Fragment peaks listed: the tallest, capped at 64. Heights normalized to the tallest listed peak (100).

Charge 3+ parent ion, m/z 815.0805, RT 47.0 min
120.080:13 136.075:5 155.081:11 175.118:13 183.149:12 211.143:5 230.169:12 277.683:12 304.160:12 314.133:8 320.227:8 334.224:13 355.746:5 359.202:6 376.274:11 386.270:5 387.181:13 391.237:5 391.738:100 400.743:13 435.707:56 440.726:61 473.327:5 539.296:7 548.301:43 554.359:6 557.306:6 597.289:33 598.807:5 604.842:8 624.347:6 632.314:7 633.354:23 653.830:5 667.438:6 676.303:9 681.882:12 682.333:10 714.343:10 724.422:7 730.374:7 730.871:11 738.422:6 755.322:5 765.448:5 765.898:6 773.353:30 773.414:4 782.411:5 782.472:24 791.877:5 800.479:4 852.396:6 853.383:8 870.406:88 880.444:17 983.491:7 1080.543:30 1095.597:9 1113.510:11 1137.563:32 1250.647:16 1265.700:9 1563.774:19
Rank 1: [TMT6plex]-RVS[Phospho]LDPTDLGPLPPGWEER
Estimated confidence: confident, 99%
Modified residues: a TMT 6/10/11-plex tag on the N-terminus and phosphorylation on S3
Formula: C103[13C]4H169N27[15N]O35P
Calculated monoisotopic mass: 2442.2147 Da
Mass error: +2.0 ppm
Explained intensity: 82%
Bonds covered: 11 of 18
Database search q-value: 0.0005
Organism: Danio rerio
Identified fragments:
120.080 13 ?
136.075 5 ?
155.081 11 internal GP
175.118 13 y1
183.149 12 internal PL-CO
211.143 5 internal PL
230.169 12 intact tag
277.683 12 b3-H3PO4^2
304.160 12 y2
314.133 8 internal DPT
320.227 8 ?
334.224 13 b4-H3PO4^2
355.746 5 ?
359.202 6 ?
376.274 11 ?
386.270 5 b1
387.181 13 y6^2
391.237 5 ?
391.738 100 b5-H3PO4^2
400.743 13 ?
435.707 56 y7^2
440.726 61 b5^2
473.327 5 ?
539.296 7 ?
548.301 43 b8-H3PO4^2
554.359 6 b3-H3PO4
557.306 6 ?
597.289 33 b8^2
598.807 5 ?
604.842 8 b9-H3PO4^2
624.347 6 a3
632.314 7 ?
633.354 23 b10-H3PO4^2
653.830 5 b9^2
667.438 6 b4-H3PO4
676.303 9 y5
681.882 12 b11-H3PO4^2
682.333 10 ?
714.343 10 ?
724.422 7 ?
730.374 7 ?
730.871 11 b11^2
738.422 6 b12-H3PO4^2
755.322 5 ?
765.448 5 ?
765.898 6 ?
773.353 30 y6
773.414 4 ?
782.411 5 parent-H3PO4^3
782.472 24 b5-H3PO4
791.877 5 ?
800.479 4 ?
852.396 6 y7-H2O
853.383 8 y7-NH3
870.406 88 y7
880.444 17 b5
983.491 7 y8
1080.543 30 y9
1095.597 9 b8-H3PO4
1113.510 11 ?
1137.563 32 y10
1250.647 16 y11
1265.700 9 b10-H3PO4
1563.774 19 y14

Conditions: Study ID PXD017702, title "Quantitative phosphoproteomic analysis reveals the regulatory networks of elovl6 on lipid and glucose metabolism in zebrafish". The sample was prepared from Danio rerio. Sample conditions: material: liver; extract: IMAC phosphopeptide enrichment; tmt mix: wild type and elovl6 knockout livers. The peptides result from digestion with trypsin. The instrument was Q Exactive Plus, and the fragmentation method was HCD.